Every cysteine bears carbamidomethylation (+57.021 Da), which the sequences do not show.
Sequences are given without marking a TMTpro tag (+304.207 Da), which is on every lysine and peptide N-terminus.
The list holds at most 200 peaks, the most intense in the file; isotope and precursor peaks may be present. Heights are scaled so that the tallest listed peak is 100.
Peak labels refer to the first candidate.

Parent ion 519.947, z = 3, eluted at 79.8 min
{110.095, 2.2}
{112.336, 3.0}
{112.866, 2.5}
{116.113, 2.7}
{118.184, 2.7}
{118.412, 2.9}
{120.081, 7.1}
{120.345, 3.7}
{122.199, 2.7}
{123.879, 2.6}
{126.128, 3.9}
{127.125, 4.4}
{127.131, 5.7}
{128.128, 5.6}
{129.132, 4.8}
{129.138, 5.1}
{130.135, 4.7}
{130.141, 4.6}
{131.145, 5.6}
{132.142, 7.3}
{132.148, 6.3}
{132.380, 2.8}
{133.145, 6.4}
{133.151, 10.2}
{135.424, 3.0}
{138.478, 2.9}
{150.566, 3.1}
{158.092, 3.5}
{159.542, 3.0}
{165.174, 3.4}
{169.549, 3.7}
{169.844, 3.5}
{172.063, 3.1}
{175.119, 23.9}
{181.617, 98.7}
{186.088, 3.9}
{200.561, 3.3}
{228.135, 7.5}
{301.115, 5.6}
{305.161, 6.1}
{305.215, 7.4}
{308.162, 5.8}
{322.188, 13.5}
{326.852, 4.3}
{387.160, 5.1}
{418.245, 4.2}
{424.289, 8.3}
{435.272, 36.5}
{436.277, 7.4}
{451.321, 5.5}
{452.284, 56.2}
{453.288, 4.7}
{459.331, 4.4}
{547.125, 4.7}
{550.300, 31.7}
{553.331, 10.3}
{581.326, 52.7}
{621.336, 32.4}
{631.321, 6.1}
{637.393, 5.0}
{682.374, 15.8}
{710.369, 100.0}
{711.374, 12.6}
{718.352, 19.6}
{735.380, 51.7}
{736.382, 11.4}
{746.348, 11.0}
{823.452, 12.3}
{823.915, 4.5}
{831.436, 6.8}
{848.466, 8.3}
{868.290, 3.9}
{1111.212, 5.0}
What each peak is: 175.119 is y1+ | 322.188 is y2+ | 435.272 is y3+ | 550.300 is y4+ | 621.336 is y5+ | 735.380 is y6+ | 848.466 is y7+ | 452.284 is b1+ | 581.326 is b2+ | 710.369 is b3+ | 823.452 is b4+ | 158.092 is y1-NH3+ | 305.161 is y2-NH3+ | 418.245 is y3-NH3+ | 718.352 is y6-NH3+ | 831.436 is y7-NH3+ | 424.289 is a1+ | 553.331 is a2+ | 682.374 is a3+ | 186.088 is int NA | 228.135 is int LN | 301.115 is int NAD | 120.081 is imm F | 305.215 is whole tag | 126.128 is reporter ion | 127.125 is reporter ion | 127.131 is reporter ion | 128.128 is reporter ion | 129.132 is reporter ion | 129.138 is reporter ion | 130.135 is reporter ion | 130.141 is reporter ion | 131.145 is reporter ion | 132.142 is reporter ion | 132.148 is reporter ion | 133.145 is reporter ion | 133.151 is reporter ion | 436.277 is y3+ isotope | 453.288 is b1+ isotope | 711.374 is b3+ isotope | 736.382 is y6+ isotope
Proposed peptides:
1. FEELNADLFR	firm, 99%
Calculated monoisotopic mass: 1556.8159 Da | Bonds covered: 9 of 9 | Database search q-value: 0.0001 | Neutral mass: 1556.819 Da | Stretches of unproven order: none

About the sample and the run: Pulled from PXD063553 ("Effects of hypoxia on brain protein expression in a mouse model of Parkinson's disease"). Species: Mus musculus. Sample details: strain: C57BL/6J; material: substantia nigra; extract: phosphopeptide enrichment (Fe-NTA); method: TMTpro multiplex, Orbitrap LC-MS/MS; mixed conditions: alpha-synuclein monomer or preformed fibril injection, normoxia (21% oxygen) or hypoxia (11% oxygen). Digestion: trypsin. Fragmented using HCD.